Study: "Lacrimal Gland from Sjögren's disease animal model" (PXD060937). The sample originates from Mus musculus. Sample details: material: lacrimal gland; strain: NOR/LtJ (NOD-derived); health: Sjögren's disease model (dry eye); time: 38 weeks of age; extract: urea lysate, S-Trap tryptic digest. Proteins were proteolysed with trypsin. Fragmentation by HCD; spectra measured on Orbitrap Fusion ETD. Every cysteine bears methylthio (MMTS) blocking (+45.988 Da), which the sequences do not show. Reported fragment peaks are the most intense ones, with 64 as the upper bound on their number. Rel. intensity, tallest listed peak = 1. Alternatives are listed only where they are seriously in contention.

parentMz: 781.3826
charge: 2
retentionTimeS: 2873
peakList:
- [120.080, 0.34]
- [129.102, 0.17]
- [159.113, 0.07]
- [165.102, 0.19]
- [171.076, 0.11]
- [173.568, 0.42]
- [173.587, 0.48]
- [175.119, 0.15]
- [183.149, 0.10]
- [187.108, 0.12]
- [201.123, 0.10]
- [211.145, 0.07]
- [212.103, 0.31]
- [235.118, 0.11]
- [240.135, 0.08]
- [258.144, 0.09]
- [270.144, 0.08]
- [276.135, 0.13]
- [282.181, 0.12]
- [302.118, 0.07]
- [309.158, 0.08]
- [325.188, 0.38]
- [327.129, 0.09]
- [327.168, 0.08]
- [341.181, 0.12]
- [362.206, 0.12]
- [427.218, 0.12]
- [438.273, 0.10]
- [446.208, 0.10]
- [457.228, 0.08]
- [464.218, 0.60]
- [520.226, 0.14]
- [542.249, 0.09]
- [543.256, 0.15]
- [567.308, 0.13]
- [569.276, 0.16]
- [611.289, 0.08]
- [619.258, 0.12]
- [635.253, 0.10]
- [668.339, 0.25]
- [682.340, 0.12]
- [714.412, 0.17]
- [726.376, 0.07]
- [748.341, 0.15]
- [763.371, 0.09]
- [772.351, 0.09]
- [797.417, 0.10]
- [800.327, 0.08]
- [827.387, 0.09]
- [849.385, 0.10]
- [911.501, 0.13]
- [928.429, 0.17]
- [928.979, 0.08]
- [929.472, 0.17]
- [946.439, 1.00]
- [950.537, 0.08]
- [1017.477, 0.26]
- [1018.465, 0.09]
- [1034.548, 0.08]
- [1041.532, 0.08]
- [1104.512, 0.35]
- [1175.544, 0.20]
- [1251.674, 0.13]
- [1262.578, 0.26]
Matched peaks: 520.226 y4, 635.253 y5, 748.341 y6, 849.385 y7, 946.439 y8, 1017.477 y9, 1104.512 y10, 1175.544 y11, 1262.578 y12, 187.108 b2, 129.102 y1-H2O, 258.144 y2-H2O, 928.429 y8-H2O, 282.181 b3-H2O, 159.113 a2, 270.144 int. APT, 327.168 int. ASAP, 427.218 int. PTLD, 542.249 int. PTLDD
ID: VSLSASAPTLDDEEK
Confidence: confident, 99%
Modified residues: none
Calculated monoisotopic mass: 1560.7519 Da
Precursor mass error: -0.8 ppm
Explained intensity: 35%
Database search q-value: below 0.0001
Protein's organism: Mus musculus
Neutral mass: 1560.751 Da
Residues the ladder does not order: V1-S2, D12-K15